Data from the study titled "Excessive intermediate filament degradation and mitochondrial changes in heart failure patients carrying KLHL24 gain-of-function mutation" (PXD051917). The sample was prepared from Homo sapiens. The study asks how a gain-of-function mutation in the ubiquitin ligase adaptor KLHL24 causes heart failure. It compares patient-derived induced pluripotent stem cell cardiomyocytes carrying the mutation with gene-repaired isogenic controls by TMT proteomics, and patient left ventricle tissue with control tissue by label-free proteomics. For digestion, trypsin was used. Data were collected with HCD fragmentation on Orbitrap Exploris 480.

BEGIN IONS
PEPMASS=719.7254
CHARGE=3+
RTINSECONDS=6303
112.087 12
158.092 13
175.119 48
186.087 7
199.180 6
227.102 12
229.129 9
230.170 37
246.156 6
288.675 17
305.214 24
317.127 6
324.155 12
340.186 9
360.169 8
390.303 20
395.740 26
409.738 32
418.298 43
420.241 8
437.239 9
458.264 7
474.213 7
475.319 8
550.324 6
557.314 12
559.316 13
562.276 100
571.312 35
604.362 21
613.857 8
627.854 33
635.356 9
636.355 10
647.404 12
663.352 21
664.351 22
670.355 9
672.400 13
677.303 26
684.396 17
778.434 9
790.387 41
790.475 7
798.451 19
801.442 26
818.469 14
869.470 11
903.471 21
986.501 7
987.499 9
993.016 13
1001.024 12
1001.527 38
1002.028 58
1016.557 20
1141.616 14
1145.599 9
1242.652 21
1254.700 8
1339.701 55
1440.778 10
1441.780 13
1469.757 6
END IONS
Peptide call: (tmtpro)-DRLEPPELILDANMAR (almost certain)
Mass error: -1.9 ppm
Intensity explained: 64%
Cleavages seen: 12 of 15
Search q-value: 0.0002
Order not shown by the fragments: L3-E4, A12-M14
Fragment ions:
112.087 immonium R-NH3
158.092 y_1-NH3
175.119 y_1
186.087 int. AN
227.102 int. EP
229.129 y_2-NH3
246.156 y_2
288.675 b_2^2
305.214 intact tag
317.127 int. ANM
324.155 int. EPP
340.186 int. LEP
360.169 y_3-NH3
409.738 b_4^2
420.241 b_1
437.239 int. LEPP
458.264 b_5^2
474.213 y_4-NH3
550.324 int. PPELI
559.316 b_2-NH3
562.276 y_5
571.312 b_7^2
627.854 b_8^2
670.355 y_12^2
672.400 b_3-NH3
677.303 y_6
684.396 b_9^2
790.387 y_7
790.475 a_4
798.451 b_11^2
801.442 b_4-NH3
818.469 b_4
869.470 y_15^2
903.471 y_8
1016.557 y_9
1141.616 b_7
1145.599 y_10
1242.652 y_11
1254.700 b_8
1339.701 y_12